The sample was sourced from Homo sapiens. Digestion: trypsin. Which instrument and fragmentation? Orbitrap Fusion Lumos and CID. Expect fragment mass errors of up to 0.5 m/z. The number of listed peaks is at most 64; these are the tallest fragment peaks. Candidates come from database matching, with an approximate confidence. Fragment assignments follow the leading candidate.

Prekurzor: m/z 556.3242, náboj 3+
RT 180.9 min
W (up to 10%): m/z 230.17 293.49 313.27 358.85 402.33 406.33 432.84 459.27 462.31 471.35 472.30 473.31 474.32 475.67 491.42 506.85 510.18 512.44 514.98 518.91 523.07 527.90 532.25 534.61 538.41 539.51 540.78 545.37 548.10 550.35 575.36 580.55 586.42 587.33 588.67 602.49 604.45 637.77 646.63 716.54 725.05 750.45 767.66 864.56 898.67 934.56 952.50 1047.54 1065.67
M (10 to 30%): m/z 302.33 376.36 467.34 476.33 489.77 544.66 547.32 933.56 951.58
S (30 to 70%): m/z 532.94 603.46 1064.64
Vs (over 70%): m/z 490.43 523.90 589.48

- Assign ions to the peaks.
  376.36  y1
490.43  y2
716.54  y4
358.85  y4++
750.45  b4
864.56  b5
432.84  b5++
951.58  b6
476.33  b6++
589.48  b8++
646.63  b9++
473.31  y2-NH3
933.56  b6-H2O
467.34  b6-H2O++
580.55  b8-H2O++
302.33  y3++ or b3++
523.90  b7-H2O++ or y7-H2O++
532.94  y7++ or b7++
586.42  y3-NH3 or b3-NH3
603.46  y3 or b3
1064.64  b7 or y7
491.42  y2 iso1
952.50  b6 iso1

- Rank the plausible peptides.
  [+229.1629]-LMEFNSLINK[+229.1629], very strong

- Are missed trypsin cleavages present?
  No, none.

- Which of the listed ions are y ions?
  y1, y2 and y4.

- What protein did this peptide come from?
  Serine/threonine-protein kinase ATR (ATR, Q13535), residues 2338 to 2347.

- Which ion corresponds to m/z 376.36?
  It is y1 at m/z 376.36: the last residue (K), charge 1+.